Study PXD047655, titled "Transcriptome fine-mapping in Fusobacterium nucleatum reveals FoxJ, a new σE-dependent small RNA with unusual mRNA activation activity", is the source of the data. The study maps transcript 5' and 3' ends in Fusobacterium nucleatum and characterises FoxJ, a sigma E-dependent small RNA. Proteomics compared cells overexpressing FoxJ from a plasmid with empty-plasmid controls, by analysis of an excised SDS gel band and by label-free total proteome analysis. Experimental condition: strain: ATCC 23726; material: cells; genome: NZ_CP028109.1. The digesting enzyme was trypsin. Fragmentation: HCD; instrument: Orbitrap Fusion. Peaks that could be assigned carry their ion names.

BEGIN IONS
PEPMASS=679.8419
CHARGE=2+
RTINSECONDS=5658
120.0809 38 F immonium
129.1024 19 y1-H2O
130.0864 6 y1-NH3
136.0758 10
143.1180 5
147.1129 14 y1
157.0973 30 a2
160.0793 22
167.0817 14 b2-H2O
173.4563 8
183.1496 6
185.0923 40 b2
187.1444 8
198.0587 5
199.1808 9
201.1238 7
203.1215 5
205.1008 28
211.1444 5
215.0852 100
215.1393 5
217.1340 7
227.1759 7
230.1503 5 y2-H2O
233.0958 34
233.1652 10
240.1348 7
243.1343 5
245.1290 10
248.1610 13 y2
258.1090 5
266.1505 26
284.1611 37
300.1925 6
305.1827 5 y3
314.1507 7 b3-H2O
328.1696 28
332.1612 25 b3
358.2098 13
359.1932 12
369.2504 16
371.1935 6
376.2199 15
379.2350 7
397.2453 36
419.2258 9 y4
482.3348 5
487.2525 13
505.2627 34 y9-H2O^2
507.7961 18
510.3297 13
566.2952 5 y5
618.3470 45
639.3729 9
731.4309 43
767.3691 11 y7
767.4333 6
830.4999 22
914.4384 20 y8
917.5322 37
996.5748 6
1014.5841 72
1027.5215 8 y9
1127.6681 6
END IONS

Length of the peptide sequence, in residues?
Length: 12 residues.

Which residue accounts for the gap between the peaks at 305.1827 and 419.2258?
With a residue mass of 114.0429, asparagine (N) matches the gap of 114.0431.

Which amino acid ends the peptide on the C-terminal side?
Lysine, i.e. K.

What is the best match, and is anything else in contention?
{"SPFIFSNFNGTK": 0.99}
Probably co-isolated: MTLPSVIIEQTK/2 at m/z 680.38, with b2 233.0958, y3 376.2199, y5 618.3470, y6 731.4309, y7 830.4999, y8 917.5322, y9 1014.5841, y10 1127.6681